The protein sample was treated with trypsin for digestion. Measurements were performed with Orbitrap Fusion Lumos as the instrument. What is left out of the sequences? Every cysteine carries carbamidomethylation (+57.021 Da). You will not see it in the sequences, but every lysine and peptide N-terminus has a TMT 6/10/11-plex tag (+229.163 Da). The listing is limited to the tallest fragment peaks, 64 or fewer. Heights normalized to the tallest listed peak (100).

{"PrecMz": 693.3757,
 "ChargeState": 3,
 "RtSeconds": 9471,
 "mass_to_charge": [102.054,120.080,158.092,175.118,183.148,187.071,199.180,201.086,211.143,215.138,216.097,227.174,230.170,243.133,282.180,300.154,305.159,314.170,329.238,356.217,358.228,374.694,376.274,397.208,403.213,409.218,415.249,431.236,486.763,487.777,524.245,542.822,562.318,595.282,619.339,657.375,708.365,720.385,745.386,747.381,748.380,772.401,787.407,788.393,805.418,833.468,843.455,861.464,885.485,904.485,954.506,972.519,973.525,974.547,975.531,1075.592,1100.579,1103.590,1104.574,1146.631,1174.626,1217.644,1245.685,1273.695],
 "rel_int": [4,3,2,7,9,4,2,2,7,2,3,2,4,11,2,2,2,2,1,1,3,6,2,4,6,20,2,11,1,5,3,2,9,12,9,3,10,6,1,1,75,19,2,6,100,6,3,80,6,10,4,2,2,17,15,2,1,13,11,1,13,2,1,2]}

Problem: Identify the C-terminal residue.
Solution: Arginine (R)

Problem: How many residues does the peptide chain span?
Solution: The peptide is 17 residues long.

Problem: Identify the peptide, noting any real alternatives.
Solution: QGFGELLEAVPLADSFR, almost certain

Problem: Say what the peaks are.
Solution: 102.054 immonium E, 120.080 immonium F, 158.092 y1-NH3, 175.118 y1, 183.148 internal PL-CO, 187.071 internal GE, 199.180 internal LL-CO, 201.086 internal EA, 211.143 internal PL, 215.138 internal EL-CO, 227.174 internal LL, 230.170 tag ion, 243.133 internal EL, 282.180 internal PLA, 300.154 internal GEL, 305.159 y2-NH3, 314.170 internal LEA, 356.217 internal ELL, 358.228 b1, 397.208 internal EAVP, 403.213 y7 2+, 409.218 y3, 415.249 b2, 524.245 y4, 562.318 b3, 595.282 y5, 619.339 b4, 708.365 y6, 720.385 a5, 748.380 b5, 787.407 y7-H2O, 788.393 y7-NH3, 805.418 y7, 833.468 a6, 843.455 b6-H2O, 861.464 b6, 904.485 y8, 974.547 b7, 975.531 y9, 1075.592 a8, 1103.590 b8, 1104.574 y10, 1146.631 a9, 1174.626 b9, 1217.644 y11, 1273.695 b10

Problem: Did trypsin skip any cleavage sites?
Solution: Count: 0.